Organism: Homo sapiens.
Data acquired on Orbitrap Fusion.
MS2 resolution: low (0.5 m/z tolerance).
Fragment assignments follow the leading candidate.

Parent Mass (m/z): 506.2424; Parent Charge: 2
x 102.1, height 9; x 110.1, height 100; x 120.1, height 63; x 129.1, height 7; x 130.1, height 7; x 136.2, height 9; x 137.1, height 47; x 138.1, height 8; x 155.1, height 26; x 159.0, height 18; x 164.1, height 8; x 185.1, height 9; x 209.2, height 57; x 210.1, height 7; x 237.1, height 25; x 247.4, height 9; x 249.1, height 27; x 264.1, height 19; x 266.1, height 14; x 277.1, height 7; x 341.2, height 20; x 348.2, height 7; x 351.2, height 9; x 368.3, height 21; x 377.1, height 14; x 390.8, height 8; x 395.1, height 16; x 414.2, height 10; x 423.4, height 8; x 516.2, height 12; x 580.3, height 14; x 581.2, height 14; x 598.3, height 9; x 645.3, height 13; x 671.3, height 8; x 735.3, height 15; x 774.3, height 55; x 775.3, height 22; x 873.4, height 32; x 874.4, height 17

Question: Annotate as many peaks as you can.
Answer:
y_1+ +K(+8.01): 155.1
y_2+ +W: 341.2
y_4+ +QE: 598.3
y_5+ +H: 735.3
y_5++: 368.3
b_2+ +FE: 277.1
b_3+ +H: 414.2
b_5+ +QE: 671.3
y_1-H2O+: 137.1
y_4-H2O+: 580.3
a_2+: 249.1
Imm-H: 110.1
Imm-W: 159.0

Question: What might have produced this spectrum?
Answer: FEHQEWK(+8.01) (high, 98%)

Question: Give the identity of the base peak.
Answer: Ion: Imm-H. m/z: 110.1. Corresponds to the immonium ion of histidine.

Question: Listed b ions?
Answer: b2, b3 and b5.